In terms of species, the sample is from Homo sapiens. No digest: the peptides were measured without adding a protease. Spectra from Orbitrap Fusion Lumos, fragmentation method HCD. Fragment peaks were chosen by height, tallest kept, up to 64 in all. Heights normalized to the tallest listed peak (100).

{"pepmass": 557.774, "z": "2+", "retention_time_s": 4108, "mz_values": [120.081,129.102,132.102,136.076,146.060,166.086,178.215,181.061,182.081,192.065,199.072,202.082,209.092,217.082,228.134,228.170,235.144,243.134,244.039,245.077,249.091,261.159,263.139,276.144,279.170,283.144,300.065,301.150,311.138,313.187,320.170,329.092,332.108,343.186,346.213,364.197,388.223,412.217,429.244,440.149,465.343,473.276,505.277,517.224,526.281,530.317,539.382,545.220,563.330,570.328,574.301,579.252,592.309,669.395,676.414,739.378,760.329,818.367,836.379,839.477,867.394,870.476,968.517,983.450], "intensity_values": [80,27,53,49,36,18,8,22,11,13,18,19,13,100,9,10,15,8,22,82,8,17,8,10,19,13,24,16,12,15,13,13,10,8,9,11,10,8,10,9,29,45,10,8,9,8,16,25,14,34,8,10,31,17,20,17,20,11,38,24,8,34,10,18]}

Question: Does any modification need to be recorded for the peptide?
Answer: Modifications to report: none.

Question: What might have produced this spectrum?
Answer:
1. DESNVKYFL (prob. 0.99)

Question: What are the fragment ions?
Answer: imm(F) 120.081, y1 132.102, imm(Y) 136.076, SN internal 202.082, a2 217.082, VK internal 228.170, b2 245.077, y2-H2O 261.159, y2 279.170, YF-CO internal 283.144, SNV internal 301.150, YF internal 311.138, b3 332.108, SNVK internal 429.244, NVKY internal 505.277, a5 517.224, b5 545.220, y4 570.328, y5 669.395, b7-H2O 818.367, b7 836.379, y7 870.476, b8 983.450

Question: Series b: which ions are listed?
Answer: b2, b3, b5, b7 and b8.

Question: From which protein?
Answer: Protein FAM83G (FAM83G, A6ND36), residues 208 to 216.

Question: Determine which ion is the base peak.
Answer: The identity of the m/z 217.082 peak is a2: the first 2 residues (DE), charge 1+, minus CO.

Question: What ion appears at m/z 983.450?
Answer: That peak, m/z 983.450, is b8: the first 8 residues (DESNVKYF), charge 1+.